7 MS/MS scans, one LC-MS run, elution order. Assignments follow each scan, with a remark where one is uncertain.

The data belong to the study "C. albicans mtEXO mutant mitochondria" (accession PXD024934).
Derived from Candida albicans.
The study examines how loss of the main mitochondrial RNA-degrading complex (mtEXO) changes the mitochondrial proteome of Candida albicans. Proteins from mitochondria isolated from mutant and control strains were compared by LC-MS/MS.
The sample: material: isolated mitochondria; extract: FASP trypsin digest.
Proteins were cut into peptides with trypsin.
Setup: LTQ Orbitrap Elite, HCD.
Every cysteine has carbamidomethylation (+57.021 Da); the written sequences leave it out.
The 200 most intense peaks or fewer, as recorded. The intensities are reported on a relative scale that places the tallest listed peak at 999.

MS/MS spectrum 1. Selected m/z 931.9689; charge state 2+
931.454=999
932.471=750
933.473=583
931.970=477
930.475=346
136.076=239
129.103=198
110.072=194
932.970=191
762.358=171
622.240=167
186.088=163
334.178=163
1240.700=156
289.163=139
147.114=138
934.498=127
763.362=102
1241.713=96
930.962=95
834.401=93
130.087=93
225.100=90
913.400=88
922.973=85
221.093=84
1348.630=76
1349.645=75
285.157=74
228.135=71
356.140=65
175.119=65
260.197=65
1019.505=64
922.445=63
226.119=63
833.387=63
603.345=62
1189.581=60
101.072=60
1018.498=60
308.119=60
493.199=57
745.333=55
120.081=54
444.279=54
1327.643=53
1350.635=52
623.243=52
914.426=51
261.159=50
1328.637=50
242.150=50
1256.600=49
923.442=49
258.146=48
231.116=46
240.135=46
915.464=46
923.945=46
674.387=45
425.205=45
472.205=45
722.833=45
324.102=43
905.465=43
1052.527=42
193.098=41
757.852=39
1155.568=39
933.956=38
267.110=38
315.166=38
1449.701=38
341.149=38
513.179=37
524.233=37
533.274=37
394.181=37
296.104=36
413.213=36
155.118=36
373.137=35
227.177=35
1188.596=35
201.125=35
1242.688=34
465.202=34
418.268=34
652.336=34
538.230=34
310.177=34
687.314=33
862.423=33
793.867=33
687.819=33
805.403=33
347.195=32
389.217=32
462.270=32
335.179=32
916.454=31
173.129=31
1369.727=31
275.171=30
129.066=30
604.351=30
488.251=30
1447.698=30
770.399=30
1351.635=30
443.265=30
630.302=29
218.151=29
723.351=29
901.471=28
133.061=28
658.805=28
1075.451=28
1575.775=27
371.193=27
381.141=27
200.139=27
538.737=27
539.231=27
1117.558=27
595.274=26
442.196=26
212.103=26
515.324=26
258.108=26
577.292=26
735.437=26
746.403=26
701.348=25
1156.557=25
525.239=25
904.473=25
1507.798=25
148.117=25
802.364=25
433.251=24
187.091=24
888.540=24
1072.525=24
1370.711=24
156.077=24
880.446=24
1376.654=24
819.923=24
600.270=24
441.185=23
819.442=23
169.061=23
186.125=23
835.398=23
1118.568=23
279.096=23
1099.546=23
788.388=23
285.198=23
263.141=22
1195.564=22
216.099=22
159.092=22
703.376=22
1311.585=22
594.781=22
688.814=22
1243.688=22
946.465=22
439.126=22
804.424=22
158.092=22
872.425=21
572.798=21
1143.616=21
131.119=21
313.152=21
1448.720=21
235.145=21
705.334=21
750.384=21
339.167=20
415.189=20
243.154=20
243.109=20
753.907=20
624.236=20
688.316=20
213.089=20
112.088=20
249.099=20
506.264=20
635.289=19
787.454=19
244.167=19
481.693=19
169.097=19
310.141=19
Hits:
  HSMHEPNELLAGGASAIK at M+1	0.99
Calculated monoisotopic mass: 1860.9152 Da; Precursor neutral mass: 1861.923 Da (M+1 peak)
What each peak is: 147.114 y1, 260.197 y2, 418.268 y4, 603.345 y7, 674.387 y8, 787.454 y9, 1143.616 y12, 1240.700 y13, 1369.727 y14, 753.907 y15²⁺, 225.100 b2, 356.140 b3, 493.199 b4, 622.240 b5, 1075.451 b9, 538.230 b9²⁺, 594.781 b10²⁺, 630.302 b11²⁺, 658.805 b12²⁺, 687.314 b13²⁺, 722.833 b14²⁺, 129.103 y1-H2O, 130.087 y1-NH3, 757.852 b15-NH3²⁺, 465.202 a4, 922.445 parent-H2O²⁺, 186.088 int. AGG, 216.099 int. GAS, 242.150 int. LAG, 110.072 imm(H), 148.117 y1 isotope, 187.091 int. AGG isotope, 243.154 int. LAG isotope, 538.737 b9²⁺ isotope, 604.351 y7 isotope, 623.243 b5 isotope, 687.819 b13²⁺ isotope, 688.316 b13²⁺ 2nd isotope, 688.814 b13²⁺ 3rd isotope, 1241.713 y13 isotope

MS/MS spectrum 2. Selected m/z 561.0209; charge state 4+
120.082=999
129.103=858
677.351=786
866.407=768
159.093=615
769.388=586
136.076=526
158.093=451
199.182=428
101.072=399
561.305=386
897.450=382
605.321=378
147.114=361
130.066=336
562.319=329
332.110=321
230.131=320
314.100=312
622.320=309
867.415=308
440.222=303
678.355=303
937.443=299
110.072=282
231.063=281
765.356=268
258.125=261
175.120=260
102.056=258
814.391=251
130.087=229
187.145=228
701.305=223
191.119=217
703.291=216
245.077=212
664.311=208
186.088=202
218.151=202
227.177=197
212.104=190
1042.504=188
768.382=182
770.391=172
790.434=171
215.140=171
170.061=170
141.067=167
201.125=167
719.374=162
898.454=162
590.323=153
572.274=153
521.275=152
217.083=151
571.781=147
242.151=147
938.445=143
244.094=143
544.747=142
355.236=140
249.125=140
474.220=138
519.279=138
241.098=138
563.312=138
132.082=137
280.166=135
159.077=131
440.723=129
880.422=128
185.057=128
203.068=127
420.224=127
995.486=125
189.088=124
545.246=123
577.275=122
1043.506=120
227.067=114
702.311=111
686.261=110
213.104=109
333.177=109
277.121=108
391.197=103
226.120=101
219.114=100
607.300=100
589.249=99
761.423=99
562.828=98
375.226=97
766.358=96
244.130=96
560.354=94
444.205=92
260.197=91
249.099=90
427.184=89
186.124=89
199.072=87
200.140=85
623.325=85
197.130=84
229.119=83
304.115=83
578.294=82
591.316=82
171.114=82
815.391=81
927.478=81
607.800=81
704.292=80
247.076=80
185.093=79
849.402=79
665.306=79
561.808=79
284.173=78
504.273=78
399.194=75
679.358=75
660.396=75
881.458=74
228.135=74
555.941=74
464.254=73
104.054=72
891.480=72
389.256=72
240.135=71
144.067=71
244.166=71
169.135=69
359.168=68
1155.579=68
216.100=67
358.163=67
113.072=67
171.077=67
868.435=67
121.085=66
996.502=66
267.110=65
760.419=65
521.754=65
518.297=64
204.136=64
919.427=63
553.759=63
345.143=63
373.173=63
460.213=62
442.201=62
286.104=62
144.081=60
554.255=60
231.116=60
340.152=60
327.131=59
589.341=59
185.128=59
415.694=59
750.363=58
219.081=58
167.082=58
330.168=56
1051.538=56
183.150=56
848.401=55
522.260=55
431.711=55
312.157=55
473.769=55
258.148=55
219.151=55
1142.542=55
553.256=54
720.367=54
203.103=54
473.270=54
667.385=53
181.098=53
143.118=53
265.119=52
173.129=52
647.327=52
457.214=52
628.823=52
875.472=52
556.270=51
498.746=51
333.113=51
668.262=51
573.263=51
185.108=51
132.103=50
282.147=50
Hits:
  DTKEDNPNIAFEFNSENKK at M+1	0.99
Calculated monoisotopic mass: 2239.0393 Da; Precursor neutral mass: 2240.054 Da (M+1 peak)
What each peak is: 147.114 y1, 389.256 y3, 518.297 y4, 605.321 y5, 719.374 y6, 995.486 y8, 1142.542 y9, 571.781 y9²⁺, 607.300 y10²⁺, 769.388 y13²⁺, 217.083 b2, 474.220 b4, 589.249 b5, 703.291 b6, 129.103 y1-H2O, 130.087 y1-NH3, 199.072 b2-H2O, 686.261 b6-NH3, 189.088 a2, 102.056 imm(E), 120.082 imm(F), 121.085 imm(F) isotope, 607.800 y10²⁺ isotope, 704.292 b6 isotope

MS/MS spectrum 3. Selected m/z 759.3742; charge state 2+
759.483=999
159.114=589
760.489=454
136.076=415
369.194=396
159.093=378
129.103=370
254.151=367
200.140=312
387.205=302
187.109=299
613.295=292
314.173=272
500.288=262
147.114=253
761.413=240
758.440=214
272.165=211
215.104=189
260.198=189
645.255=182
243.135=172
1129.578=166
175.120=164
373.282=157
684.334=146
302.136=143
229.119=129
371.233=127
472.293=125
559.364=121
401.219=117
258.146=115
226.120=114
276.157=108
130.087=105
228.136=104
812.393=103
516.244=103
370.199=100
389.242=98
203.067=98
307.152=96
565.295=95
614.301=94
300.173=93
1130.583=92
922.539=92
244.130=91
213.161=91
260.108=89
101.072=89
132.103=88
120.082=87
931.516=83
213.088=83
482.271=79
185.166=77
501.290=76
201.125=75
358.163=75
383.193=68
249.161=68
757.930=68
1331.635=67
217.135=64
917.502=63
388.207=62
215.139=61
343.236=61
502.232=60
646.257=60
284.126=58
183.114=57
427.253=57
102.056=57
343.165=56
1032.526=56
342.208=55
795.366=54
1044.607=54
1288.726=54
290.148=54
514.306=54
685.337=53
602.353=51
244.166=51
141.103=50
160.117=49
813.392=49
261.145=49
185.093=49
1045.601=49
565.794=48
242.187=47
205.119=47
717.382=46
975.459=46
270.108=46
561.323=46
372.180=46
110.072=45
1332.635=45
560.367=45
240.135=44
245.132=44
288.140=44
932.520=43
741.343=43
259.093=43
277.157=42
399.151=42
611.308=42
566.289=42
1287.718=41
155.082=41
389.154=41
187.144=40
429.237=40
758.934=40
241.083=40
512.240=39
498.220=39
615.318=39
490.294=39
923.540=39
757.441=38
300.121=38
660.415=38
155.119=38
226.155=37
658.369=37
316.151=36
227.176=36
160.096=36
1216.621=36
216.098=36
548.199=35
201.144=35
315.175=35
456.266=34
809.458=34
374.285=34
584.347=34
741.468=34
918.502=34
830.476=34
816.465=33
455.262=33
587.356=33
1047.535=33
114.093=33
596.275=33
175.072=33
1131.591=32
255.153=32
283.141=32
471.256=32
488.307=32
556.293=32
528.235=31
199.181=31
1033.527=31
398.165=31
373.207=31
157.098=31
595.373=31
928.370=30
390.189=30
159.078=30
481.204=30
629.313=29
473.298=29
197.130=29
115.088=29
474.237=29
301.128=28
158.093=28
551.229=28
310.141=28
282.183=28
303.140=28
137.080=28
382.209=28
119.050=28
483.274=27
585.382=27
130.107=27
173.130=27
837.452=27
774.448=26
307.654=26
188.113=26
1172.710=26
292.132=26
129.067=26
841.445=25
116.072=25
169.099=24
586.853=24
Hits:
  SVDSPDSLDNVLEK	0.99
Calculated monoisotopic mass: 1516.7257 Da; Precursor error: +5.4 ppm; Precursor neutral mass: 1516.734 Da; Termini: one end was not made by the enzyme
What each peak is: 147.114 y1, 276.157 y2, 389.242 y3, 488.307 y4, 602.353 y5, 717.382 y6, 917.502 y8, 1032.526 y9, 1129.578 y10, 565.295 y10²⁺, 1216.621 y11, 1331.635 y12, 187.109 b2, 302.136 b3, 129.103 y1-H2O, 130.087 y1-NH3, 258.146 y2-H2O, 371.233 y3-H2O, 584.347 y5-H2O, 556.293 y10-H2O²⁺, 169.099 b2-H2O, 284.126 b3-H2O, 159.114 a2, 300.121 int. DSP, 316.151 int. DSL, 343.165 int. LDN, 528.235 int. PDSLD, 102.056 imm(E), 130.107 y1-H2O isotope, 160.117 a2 isotope, 188.113 b2 isotope, 303.140 b3 isotope, 565.794 y10²⁺ isotope, 918.502 y8 isotope, 1033.527 y9 isotope, 1130.583 y10 isotope, 1131.591 y10 2nd isotope, 1332.635 y12 isotope

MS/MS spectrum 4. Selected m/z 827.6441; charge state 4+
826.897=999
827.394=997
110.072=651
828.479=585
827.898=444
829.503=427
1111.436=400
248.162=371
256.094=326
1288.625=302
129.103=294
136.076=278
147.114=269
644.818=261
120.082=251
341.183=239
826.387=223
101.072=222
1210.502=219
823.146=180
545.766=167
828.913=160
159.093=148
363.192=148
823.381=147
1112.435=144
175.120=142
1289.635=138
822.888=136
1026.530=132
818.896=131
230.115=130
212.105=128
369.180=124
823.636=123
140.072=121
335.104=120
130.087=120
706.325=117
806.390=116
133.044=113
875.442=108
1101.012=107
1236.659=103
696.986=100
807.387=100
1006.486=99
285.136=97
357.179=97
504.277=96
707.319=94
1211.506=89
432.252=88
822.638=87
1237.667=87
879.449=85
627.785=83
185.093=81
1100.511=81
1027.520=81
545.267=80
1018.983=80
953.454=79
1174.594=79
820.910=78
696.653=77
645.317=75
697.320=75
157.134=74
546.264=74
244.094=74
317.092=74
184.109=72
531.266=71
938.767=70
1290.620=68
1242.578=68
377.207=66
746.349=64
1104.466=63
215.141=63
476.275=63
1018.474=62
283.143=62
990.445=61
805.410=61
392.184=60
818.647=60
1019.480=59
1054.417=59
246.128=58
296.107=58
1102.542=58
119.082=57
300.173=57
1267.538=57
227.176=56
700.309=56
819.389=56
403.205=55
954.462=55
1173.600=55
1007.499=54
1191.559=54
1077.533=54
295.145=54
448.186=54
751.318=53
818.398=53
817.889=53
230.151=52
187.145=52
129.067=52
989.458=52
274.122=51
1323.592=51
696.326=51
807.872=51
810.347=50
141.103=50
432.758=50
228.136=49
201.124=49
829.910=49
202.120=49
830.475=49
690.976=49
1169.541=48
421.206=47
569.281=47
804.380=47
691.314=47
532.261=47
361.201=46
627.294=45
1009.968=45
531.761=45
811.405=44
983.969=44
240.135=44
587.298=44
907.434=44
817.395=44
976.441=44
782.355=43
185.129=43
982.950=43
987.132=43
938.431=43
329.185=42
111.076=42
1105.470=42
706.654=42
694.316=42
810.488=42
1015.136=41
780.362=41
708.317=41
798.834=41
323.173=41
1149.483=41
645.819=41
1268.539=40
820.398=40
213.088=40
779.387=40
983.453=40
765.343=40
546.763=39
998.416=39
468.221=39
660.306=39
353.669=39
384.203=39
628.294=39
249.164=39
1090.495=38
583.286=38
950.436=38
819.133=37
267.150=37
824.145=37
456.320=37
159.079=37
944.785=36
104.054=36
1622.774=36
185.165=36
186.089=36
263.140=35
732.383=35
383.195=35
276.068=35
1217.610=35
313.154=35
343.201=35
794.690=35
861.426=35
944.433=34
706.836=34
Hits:
  QTTQQHVFHYASMAHNNHFFFQQLDTK at M+2	0.65
  QTTQQHVFHYASMAHNN[Deamidated]HFFFQQLDTK at M+1	0.10
  QTTQQHVFHYASMAHN[Deamidated]NHFFFQQLDTK at M+1	0.10
Precursor neutral mass: 3306.547 Da (M+2 peak)
What each peak is (first sequence): 147.114 y1, 248.162 y2, 363.192 y3, 476.275 y4, 1026.530 y8, 1173.600 y9, 587.298 y9²⁺, 1018.474 y17²⁺, 230.115 b2, 780.362 b13²⁺, 129.103 y1-H2O, 130.087 y1-NH3, 230.151 y2-H2O, 1009.968 y17-NH3²⁺, 212.105 b2-H2O, 213.088 b2-NH3, 313.154 b3-H2O, 706.325 b6-H2O, 707.319 b6-NH3, 353.669 b6-H2O²⁺, 806.390 b7-NH3, 403.205 b7-H2O²⁺, 953.454 b8-NH3, 545.267 b9-H2O²⁺, 545.766 b9-NH3²⁺, 627.294 b10-NH3²⁺, 101.072 a1, 202.120 a2, 822.638 parent-H2O⁴⁺, 822.888 parent-NH3⁴⁺, 357.179 int. QLD, 384.203 int. HVF, 104.054 imm(M), 110.072 imm(H), 120.082 imm(F), 136.076 imm(Y), 111.076 imm(H) isotope, 249.164 y2 isotope, 546.264 b9-NH3²⁺ isotope, 546.763 b9-NH3²⁺ 2nd isotope, 708.317 b6-NH3 isotope, 807.387 b7-NH3 isotope, 823.146 parent-NH3⁴⁺ isotope, 954.462 b8-NH3 isotope, 1018.983 y17²⁺ isotope, 1019.480 y17²⁺ 2nd isotope, 1174.594 y9 isotope

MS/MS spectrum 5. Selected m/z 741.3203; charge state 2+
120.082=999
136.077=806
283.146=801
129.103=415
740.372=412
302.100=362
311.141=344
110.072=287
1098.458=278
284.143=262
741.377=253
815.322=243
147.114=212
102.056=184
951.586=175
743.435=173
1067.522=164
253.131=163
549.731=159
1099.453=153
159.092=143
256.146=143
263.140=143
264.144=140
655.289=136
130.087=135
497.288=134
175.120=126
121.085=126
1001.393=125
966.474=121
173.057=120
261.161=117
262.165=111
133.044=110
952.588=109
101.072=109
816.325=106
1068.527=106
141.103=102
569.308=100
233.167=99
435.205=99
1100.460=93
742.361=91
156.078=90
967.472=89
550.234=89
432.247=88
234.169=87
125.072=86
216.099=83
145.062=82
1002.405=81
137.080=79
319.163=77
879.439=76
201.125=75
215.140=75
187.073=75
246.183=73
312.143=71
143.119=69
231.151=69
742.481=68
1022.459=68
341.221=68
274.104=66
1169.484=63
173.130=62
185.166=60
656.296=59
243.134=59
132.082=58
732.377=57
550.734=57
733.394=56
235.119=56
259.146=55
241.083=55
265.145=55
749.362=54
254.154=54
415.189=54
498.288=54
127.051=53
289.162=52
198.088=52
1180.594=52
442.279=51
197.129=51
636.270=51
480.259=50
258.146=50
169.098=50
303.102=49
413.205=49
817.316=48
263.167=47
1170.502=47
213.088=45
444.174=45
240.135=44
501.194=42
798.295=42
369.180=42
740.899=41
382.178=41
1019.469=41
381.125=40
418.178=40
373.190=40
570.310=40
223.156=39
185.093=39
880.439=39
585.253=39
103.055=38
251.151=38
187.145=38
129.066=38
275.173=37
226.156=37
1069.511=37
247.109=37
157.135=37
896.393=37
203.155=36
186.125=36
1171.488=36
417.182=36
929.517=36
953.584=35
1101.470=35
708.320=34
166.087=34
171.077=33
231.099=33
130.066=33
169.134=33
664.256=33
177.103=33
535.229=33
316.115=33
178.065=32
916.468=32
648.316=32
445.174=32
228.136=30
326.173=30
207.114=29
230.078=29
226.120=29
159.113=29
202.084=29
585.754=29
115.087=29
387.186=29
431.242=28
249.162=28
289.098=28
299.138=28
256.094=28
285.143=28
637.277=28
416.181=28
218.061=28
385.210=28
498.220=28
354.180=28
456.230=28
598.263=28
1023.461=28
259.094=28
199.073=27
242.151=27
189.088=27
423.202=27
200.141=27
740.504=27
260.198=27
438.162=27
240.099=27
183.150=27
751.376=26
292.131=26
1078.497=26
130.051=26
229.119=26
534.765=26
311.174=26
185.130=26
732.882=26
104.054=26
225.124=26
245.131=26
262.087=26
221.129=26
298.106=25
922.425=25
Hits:
  FYAPWCGYCQK at M+2	0.99
Calculated monoisotopic mass: 1478.6111 Da; Precursor neutral mass: 1480.626 Da (M+2 peak)
What each peak is: 147.114 y1, 275.173 y2, 435.205 y3, 598.263 y4, 655.289 y5, 815.322 y6, 1001.393 y7, 1098.458 y8, 549.731 y8²⁺, 1169.484 y9, 585.253 y9²⁺, 311.141 b2, 382.178 b3, 129.103 y1-H2O, 130.087 y1-NH3, 258.146 y2-NH3, 418.178 y3-NH3, 798.295 y6-NH3, 283.146 a2, 354.180 a3, 141.103 int. AP-CO, 169.098 int. AP, 218.061 int. CG, 256.146 int. PW-CO, 284.143 int. PW, 289.098 int. CQ, 381.125 int. CGY, 444.174 int. PWC, 501.194 int. PWCG, 664.256 int. PWCGY, 101.072 imm(Q), 120.082 imm(F), 133.044 imm(C(cam)), 136.077 imm(Y), 159.092 imm(W), 121.085 imm(F) isotope, 137.080 imm(Y) isotope, 285.143 int. PW isotope, 312.143 b2 isotope, 550.234 y8²⁺ isotope, 550.734 y8²⁺ 2nd isotope, 585.754 y9²⁺ isotope, 656.296 y5 isotope, 816.325 y6 isotope, 1099.453 y8 isotope, 1100.460 y8 2nd isotope, 1101.470 y8 3rd isotope

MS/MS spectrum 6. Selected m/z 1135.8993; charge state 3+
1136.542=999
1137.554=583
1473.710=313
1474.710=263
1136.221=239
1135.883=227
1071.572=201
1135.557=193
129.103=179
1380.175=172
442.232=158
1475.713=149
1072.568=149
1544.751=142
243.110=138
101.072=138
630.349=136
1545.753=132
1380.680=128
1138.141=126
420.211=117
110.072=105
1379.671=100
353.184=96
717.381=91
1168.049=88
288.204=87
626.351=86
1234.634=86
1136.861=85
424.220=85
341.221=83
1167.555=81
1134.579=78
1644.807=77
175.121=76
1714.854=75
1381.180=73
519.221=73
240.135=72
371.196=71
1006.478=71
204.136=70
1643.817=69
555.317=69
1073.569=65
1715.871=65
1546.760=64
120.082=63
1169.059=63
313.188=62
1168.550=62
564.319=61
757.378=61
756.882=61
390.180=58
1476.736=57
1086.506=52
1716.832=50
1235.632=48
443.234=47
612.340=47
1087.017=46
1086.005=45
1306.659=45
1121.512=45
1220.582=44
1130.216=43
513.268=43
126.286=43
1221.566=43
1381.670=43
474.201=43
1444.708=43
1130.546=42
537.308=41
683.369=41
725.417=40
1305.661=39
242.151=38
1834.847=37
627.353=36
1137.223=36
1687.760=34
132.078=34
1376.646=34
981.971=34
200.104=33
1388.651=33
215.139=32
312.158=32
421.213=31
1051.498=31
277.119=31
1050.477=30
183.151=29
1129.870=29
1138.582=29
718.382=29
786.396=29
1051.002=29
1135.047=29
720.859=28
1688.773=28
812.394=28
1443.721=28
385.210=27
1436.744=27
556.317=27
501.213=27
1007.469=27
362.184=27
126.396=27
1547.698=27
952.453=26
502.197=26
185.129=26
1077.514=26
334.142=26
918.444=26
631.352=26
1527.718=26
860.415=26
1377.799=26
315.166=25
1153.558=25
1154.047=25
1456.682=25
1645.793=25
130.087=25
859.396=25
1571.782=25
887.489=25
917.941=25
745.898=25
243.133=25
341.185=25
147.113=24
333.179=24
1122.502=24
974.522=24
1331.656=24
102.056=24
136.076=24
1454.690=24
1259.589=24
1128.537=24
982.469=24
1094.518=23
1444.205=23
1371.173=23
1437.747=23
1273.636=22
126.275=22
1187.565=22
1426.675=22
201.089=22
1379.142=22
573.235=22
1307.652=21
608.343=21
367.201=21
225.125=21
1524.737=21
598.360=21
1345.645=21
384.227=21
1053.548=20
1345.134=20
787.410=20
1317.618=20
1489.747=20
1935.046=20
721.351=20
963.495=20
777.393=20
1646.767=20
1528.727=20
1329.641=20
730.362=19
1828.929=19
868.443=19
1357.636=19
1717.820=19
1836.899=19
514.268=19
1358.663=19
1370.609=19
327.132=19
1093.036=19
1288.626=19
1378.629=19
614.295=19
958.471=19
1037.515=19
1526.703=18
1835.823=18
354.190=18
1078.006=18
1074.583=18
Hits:
  GGQFEKPDVYVHTLFDEHAYPSGISPISEGK at M+1	0.99
Calculated monoisotopic mass: 3403.6361 Da; Precursor neutral mass: 3404.676 Da (M+1 peak)
What each peak is: 147.113 y1, 204.136 y2, 333.179 y3, 420.211 y4, 630.349 y6, 717.381 y7, 887.489 y9, 974.522 y10, 1071.572 y11, 1234.634 y12, 1305.661 y13, 1093.036 y20²⁺, 1273.636 y23²⁺, 1379.671 y25²⁺, 1443.721 y26²⁺, 243.110 b3, 390.180 b4, 519.221 b5, 859.396 b8, 958.471 b9, 1121.512 b10, 1220.582 b11, 1357.636 b12, 1571.782 b14, 786.396 b14²⁺, 981.971 b17²⁺, 1050.477 b18²⁺, 1086.005 b19²⁺, 1167.555 b20²⁺, 1259.589 b22²⁺, 129.103 y1-H2O, 130.087 y1-NH3, 315.166 y3-H2O, 612.340 y6-H2O, 1053.548 y11-H2O, 1288.626 y13-NH3, 1371.173 y25-NH3²⁺, 501.213 b5-H2O, 502.197 b5-NH3, 720.859 b13-H2O²⁺, 721.351 b13-NH3²⁺, 777.393 b14-H2O²⁺, 1077.514 b19-NH3²⁺, 1527.718 b28-H2O²⁺, 362.184 a4, 1129.870 parent-NH3³⁺, 1135.557 parent³⁺, 312.158 int. PDV, 341.185 int. KPD, 385.210 int. SPIS, 442.232 int. PSGIS, 101.072 imm(Q), 102.056 imm(E), 110.072 imm(H), 120.082 imm(F), 136.076 imm(Y), 421.213 y4 isotope, 443.234 int. PSGIS isotope, 631.352 y6 isotope, 718.382 y7 isotope, 982.469 b17²⁺ isotope, 1072.568 y11 isotope, 1073.569 y11 2nd isotope, 1078.006 b19-NH3²⁺ isotope, 1086.506 b19²⁺ isotope, 1087.017 b19²⁺ 2nd isotope, 1135.883 parent³⁺ isotope, 1136.221 parent³⁺ 2nd isotope, 1168.049 b20²⁺ isotope, 1168.550 b20²⁺ 2nd isotope, 1169.059 b20²⁺ 3rd isotope, 1235.632 y12 isotope, 1306.659 y13 isotope, 1307.652 y13 2nd isotope, 1380.175 y25²⁺ isotope, 1380.680 y25²⁺ 2nd isotope, 1381.180 y25²⁺ 3rd isotope

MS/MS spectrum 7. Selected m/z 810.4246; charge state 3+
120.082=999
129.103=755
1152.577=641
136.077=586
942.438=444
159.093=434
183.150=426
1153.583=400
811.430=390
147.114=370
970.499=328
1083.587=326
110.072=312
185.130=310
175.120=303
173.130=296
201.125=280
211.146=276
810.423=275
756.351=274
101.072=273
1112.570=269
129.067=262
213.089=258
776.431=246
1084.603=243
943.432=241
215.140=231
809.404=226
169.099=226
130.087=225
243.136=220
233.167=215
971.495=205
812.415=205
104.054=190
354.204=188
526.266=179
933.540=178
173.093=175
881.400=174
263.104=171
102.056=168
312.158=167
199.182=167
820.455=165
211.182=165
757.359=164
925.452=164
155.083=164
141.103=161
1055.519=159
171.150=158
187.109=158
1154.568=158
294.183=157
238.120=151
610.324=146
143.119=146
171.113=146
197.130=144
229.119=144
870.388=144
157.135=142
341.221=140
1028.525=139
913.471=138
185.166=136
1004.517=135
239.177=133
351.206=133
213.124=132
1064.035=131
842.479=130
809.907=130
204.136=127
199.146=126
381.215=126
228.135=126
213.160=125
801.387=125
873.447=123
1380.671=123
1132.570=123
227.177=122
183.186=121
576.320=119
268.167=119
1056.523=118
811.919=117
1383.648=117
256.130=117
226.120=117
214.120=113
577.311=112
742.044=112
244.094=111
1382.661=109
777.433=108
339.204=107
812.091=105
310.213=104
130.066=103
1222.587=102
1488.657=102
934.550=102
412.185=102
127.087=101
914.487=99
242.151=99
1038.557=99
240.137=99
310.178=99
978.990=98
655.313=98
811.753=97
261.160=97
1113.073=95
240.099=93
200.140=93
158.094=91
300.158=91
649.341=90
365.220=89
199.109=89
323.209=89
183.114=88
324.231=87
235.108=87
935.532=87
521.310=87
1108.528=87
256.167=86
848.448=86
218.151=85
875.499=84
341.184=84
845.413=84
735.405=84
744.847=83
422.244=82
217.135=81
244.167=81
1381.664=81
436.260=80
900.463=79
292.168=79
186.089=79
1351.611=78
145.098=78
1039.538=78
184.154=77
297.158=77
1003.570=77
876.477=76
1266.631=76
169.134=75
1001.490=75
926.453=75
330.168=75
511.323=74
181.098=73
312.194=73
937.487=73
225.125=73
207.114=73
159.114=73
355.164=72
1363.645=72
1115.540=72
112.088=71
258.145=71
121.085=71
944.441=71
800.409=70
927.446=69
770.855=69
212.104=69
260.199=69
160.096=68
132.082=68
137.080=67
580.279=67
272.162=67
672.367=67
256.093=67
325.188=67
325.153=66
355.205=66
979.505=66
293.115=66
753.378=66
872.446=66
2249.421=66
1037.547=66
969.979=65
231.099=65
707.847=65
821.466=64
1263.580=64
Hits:
  SEKPDPTDILSIQQNLMNSIGK at M+1	0.30
Precursor neutral mass: 2428.252 Da (M+1 peak)
What each peak is: 147.114 y1, 204.136 y2, 159.114 y3²⁺, 649.341 y6, 876.477 y8, 1004.517 y9, 1132.570 y10, 173.093 b3²⁺, 870.388 b8, 129.103 y1-H2O, 130.087 y1-NH3, 187.109 y2-NH3, 101.072 imm(Q), 102.056 imm(E), 104.054 imm(M)